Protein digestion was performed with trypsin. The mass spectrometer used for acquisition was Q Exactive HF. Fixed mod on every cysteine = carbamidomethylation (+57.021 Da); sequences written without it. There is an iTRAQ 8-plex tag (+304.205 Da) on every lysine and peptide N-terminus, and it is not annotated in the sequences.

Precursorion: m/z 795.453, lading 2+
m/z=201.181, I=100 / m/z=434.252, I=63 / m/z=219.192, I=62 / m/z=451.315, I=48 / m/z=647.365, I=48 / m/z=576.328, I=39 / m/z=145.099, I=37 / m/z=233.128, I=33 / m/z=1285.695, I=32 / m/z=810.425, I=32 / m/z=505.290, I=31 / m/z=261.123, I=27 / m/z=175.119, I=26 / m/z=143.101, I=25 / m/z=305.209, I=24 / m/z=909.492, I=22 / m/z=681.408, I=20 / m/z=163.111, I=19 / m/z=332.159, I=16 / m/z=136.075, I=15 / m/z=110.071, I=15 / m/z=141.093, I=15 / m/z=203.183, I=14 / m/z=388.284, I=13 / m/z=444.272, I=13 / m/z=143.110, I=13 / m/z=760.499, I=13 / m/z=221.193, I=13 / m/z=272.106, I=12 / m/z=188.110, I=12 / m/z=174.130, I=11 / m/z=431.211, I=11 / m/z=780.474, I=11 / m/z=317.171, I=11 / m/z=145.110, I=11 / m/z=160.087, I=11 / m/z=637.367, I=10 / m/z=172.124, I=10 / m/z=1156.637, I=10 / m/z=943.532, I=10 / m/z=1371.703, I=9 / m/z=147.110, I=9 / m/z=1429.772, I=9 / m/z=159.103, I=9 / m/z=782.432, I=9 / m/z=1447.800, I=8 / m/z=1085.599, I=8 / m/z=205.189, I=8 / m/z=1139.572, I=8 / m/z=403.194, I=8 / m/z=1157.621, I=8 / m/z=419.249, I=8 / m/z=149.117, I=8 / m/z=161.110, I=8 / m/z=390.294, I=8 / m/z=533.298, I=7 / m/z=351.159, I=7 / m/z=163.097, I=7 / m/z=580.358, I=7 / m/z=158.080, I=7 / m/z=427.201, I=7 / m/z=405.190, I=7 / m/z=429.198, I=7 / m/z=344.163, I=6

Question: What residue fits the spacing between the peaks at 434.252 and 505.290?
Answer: The residue mass of alanine (A) is 71.037, which matches the gap of 71.038.

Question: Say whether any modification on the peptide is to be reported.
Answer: None to report.

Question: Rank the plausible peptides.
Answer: {"EAAAYVTEK": "very strong, 99%"}

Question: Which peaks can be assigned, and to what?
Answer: 136.075 (immonium Y), 305.209 (whole tag), 434.252 (b1), 451.315 (y1), 505.290 (b2), 576.328 (b3), 580.358 (y2), 647.365 (b4), 681.408 (y3), 780.474 (y4), 782.432 (a5), 810.425 (b5), 909.492 (b6), 943.532 (y5), 1085.599 (y7), 1139.572 (b8), 1156.637 (y8)